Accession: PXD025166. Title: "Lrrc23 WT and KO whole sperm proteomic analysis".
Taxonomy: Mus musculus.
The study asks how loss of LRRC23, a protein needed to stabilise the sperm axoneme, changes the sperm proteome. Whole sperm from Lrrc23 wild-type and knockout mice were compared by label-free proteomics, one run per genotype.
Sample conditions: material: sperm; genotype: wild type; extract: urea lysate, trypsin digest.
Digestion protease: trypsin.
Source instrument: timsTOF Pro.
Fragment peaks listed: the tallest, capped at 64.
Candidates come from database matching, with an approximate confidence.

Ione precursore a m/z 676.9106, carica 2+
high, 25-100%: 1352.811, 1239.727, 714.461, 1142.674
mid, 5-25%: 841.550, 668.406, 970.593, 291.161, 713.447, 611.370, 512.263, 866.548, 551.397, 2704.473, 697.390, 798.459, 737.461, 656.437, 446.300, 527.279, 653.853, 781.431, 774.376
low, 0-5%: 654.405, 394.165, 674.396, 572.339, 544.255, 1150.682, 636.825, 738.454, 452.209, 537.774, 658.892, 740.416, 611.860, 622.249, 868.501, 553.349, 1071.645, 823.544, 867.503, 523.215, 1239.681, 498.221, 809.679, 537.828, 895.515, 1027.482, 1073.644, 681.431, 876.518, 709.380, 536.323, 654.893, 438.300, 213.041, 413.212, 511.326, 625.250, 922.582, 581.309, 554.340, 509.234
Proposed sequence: LPATEK[Carbamidomethyl]PVLLSK
Probability: 75%
Ions assigned: 512.263 b5, 536.323 y9++, 611.370 y11-H2O++, 611.860 y11-NH3++, 656.437 y6, 668.406 prec-NH3++, 697.390 b6, 823.544 y7-H2O, 841.550 y7, 970.593 y8, 1071.645 y9, 1142.674 y10, 1239.727 y11, 1352.811 prec